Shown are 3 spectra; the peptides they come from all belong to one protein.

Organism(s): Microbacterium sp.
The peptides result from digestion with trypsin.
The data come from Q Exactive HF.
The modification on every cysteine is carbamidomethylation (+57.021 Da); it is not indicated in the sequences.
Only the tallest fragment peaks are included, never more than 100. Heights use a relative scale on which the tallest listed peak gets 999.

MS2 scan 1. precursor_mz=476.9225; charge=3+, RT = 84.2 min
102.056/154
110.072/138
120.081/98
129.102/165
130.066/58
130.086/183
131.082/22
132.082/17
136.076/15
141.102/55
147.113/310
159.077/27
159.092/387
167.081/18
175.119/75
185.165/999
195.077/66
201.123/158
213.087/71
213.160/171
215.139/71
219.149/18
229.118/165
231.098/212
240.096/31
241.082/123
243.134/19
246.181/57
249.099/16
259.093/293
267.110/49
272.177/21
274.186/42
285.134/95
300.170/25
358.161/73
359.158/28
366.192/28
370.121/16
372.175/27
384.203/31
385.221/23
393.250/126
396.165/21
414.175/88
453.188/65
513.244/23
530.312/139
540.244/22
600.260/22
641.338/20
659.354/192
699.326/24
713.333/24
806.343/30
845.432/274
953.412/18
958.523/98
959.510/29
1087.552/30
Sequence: LVEELWEHFVK
Confidence: very high, 99%
Matched peaks: {"147.11": "y1", "246.18": "y2", "393.25": "y3", "530.31": "y4", "659.35": "y5", "845.43": "y6", "958.52": "y7", "1087.55": "y8", "213.16": "b2", "129.10": "y1-H2O", "130.09": "y1-NH3", "641.34": "y5-H2O", "185.17": "a2", "201.12": "internal VE-CO", "215.14": "internal EL-CO", "229.12": "internal VE", "231.10": "internal EE-CO", "241.08": "internal EE-H2O", "243.13": "internal EL", "249.10": "internal EH-H2O", "259.09": "internal EE", "267.11": "internal EH", "272.18": "internal LW-CO", "285.13": "internal HF", "300.17": "internal LW", "358.16": "internal VEE", "372.18": "internal EEL", "384.20": "internal HFV", "396.17": "internal EHF-H2O", "414.18": "internal EHF", "453.19": "internal WEH", "513.24": "internal EHFV", "600.26": "internal WEHF", "102.06": "Imm-E", "110.07": "Imm-H", "120.08": "Imm-F", "159.09": "Imm-W"}

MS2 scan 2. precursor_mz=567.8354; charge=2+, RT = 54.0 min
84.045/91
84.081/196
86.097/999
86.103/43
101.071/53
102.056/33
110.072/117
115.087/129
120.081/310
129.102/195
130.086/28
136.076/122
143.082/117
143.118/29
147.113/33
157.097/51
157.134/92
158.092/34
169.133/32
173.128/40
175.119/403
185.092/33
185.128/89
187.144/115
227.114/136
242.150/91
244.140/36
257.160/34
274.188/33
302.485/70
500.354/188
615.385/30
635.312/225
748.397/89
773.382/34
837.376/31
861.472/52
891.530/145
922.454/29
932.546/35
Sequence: SRYLDLIVR
Confidence: very high, 99%
Matched peaks: {"175.12": "y1", "274.19": "y2", "500.35": "y4", "615.39": "y5", "891.53": "y7", "244.14": "b2", "635.31": "b5", "748.40": "b6", "861.47": "b7", "158.09": "y1-NH3", "257.16": "y2-NH3", "227.11": "b2-NH3", "86.10": "Imm-L/I", "136.08": "Imm-Y"}

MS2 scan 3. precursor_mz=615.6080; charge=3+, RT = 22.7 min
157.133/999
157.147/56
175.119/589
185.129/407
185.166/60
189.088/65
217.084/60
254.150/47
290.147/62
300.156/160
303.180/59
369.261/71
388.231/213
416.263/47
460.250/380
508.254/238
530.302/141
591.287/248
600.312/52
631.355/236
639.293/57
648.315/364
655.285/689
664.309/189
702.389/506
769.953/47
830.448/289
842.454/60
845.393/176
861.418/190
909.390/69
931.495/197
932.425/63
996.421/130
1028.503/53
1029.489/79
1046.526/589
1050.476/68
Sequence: ALEHGM(ox)PPSGGM(ox)GMGIDR
Confidence: high, 95%
Matched peaks: {"175.12": "y1", "290.15": "y2", "460.25": "y4", "591.29": "y5", "648.32": "y6", "909.39": "y9", "996.42": "y10", "185.13": "b2", "508.25": "b5", "655.29": "b6", "1050.48": "b11", "845.39": "y9-CH4SO", "932.43": "y10-CH4SO", "157.13": "a2"}

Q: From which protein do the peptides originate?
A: Lysine--tRNA ligase (lysS, A0ACD4B866, Microbacterium maritypicum).

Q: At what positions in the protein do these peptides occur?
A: SRYLDLIVR (178-186), LVEELWEHFVK (380-390), ALEHGMPPSGGMGMGIDR (473-490).

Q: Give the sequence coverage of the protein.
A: Of 510 residues, they cover 38 (7%).